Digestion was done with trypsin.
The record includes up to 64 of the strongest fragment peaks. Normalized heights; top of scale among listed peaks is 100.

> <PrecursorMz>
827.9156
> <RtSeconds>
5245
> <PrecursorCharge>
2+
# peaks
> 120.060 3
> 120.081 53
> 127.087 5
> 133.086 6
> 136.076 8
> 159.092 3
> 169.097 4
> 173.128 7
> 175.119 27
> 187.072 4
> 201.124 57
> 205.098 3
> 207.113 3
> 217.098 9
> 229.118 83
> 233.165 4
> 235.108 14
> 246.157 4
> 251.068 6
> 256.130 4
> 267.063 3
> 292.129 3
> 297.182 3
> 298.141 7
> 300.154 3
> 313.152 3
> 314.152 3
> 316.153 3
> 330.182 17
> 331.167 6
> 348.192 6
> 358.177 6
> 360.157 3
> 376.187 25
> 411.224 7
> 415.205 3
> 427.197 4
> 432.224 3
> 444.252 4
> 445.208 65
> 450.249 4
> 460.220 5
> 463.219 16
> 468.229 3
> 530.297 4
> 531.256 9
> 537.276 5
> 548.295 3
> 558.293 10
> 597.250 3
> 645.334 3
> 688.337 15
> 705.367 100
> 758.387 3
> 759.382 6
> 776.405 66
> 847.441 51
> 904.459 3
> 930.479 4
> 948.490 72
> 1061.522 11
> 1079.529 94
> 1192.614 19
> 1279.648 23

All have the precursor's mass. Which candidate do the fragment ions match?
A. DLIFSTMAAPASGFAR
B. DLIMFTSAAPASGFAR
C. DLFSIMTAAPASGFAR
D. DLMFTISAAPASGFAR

C: DLFSIMTAAPASGFAR.

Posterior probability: 99%
Peaks accounted for:
m/z 120.081: immonium F
m/z 169.097: internal AP
m/z 175.119: y1
m/z 201.124: a2
m/z 205.098: internal GF
m/z 207.113: internal FS-28
m/z 217.098: internal FS-18
m/z 229.118: b2
m/z 235.108: internal FS
m/z 246.157: y2
m/z 256.130: internal PAS
m/z 292.129: internal SGF
m/z 313.152: internal PASG
m/z 348.192: a3
m/z 358.177: b3-18
m/z 376.187: b3
m/z 445.208: b4-18
m/z 450.249: y4
m/z 460.220: internal PASGF
m/z 463.219: b4
m/z 531.256: internal PASGFA
m/z 537.276: y5
m/z 558.293: b5-18
m/z 688.337: y7-17
m/z 705.367: y7
m/z 759.382: y8-17
m/z 776.405: y8
m/z 847.441: y9
m/z 930.479: y10-18
m/z 948.490: y10
m/z 1061.522: y11-18
m/z 1079.529: y11
m/z 1192.614: y12
m/z 1279.648: y13